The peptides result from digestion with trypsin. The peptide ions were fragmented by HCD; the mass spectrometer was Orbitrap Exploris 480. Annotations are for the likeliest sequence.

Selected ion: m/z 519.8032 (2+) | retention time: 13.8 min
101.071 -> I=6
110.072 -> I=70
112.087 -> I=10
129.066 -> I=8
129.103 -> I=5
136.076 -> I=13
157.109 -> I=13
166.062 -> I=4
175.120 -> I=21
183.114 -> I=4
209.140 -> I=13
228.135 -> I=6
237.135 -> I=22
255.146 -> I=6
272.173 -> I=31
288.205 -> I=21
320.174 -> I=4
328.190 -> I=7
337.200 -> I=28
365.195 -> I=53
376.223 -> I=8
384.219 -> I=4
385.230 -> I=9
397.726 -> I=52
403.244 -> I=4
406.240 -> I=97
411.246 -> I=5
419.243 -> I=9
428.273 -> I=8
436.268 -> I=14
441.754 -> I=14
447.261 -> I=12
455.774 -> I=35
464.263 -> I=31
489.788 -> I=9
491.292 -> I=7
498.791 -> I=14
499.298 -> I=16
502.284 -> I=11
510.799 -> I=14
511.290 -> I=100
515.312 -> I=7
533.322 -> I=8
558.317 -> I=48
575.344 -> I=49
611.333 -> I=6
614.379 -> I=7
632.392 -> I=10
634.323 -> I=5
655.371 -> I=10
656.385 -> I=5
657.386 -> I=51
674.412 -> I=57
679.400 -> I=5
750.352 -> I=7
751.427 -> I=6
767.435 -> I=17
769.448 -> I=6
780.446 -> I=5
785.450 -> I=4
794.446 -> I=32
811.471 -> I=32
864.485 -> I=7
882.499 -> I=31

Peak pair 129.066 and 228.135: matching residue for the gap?
gap=99.069; residue=valine (V); residue mass=99.068

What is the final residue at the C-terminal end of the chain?
The residue is arginine (R).

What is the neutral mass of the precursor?
First m/z − 1.00728, then × 2: 1037.592 Da.

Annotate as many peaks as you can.
175.12 -> y1 +R | 272.17 -> y2 +P | 428.27 -> y3 +R | 575.34 -> y4 +F | 674.41 -> y5 +V | 811.47 -> y6 +H | 406.24 -> y6^2+ | 455.77 -> y7^2+ +V | 491.29 -> y8^2+ +A | 129.07 -> b2 +GA | 228.14 -> b3 +V | 365.20 -> b4 +H | 464.26 -> b5 +V | 611.33 -> b6 +F | 767.44 -> b7 +R | 384.22 -> b7^2+ | 864.49 -> b8 +P | 157.11 -> y1-H2O | 255.15 -> y2-NH3 | 411.25 -> y3-NH3 | 558.32 -> y4-NH3 | 657.39 -> y5-NH3 | 794.45 -> y6-NH3 | 397.73 -> y6-NH3^2+ | 447.26 -> y7-NH3^2+ | 101.07 -> a2 | 337.20 -> a4 | 436.27 -> a5 | 510.80 -> precursor-H2O^2+ | 511.29 -> precursor-NH3^2+ | 209.14 -> internal VH-CO | 237.14 -> internal VH | 403.24 -> internal VFR | 110.07 -> imm H | 112.09 -> imm R-NH3

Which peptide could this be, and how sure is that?
GAVHVFRPR
Posterior probability: 99%

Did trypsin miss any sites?
Missed sites: 0.